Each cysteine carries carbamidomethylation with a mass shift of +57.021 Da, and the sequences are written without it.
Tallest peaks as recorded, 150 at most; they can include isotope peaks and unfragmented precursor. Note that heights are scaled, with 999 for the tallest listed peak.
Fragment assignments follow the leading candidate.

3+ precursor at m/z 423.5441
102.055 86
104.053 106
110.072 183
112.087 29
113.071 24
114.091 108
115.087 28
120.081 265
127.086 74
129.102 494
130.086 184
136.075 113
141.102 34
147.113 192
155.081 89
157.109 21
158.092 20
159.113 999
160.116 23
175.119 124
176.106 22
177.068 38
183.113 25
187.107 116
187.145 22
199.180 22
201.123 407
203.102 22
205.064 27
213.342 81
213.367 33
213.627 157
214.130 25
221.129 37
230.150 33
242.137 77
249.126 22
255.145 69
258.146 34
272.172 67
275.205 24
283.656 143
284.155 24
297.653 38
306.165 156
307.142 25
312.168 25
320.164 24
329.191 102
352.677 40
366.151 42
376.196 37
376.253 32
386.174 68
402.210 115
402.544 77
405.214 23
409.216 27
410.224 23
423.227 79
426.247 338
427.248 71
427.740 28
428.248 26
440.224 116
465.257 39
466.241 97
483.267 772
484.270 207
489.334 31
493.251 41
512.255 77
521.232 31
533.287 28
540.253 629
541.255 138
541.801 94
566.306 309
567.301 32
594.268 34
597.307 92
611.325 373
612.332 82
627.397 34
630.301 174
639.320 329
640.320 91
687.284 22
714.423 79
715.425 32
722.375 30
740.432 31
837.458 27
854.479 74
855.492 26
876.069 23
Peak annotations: [(104.053, "M immonium"), (112.087, "R-NH3 immonium"), (157.109, "y1-H2O"), (158.092, "y1-NH3"), (175.119, "y1"), (213.627, "y4^2"), (214.130, "y4^2 iso1"), (242.137, "y5^2"), (255.145, "y2-NH3"), (272.172, "y2"), (307.142, "y6-NH3^2"), (312.168, "y3-NH3"), (320.164, "b7^2"), (329.191, "y3"), (386.174, "b4"), (402.210, "p-CH4SO^3"), (402.544, "p-CH4SO^3 iso1"), (409.216, "y4-NH3"), (426.247, "y4"), (427.248, "y4 iso1"), (428.248, "y4 iso2"), (466.241, "y5-NH3"), (483.267, "y5"), (484.270, "y5 iso1"), (512.255, "a6"), (540.253, "b6"), (541.255, "b6 iso1"), (566.306, "y6-CH4SO"), (611.325, "a7"), (612.332, "a7 iso1"), (630.301, "y6"), (639.320, "b7"), (640.320, "b7 iso1")]
Hits:
- GRDGPGVM[+15.9949]GPGPR [0.99]
Modifications: oxidation on M8
Formula: C51H85N19O17S
Precursor mass error: +1.0 ppm
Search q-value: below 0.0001
Species: Dreissena polymorpha
Stretches of unproven order: G1-G4, P5-G6

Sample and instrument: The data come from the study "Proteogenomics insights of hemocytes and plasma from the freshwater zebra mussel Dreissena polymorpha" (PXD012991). The sample was taken from Dreissena polymorpha. The digestion used trypsin. The data come from Q Exactive.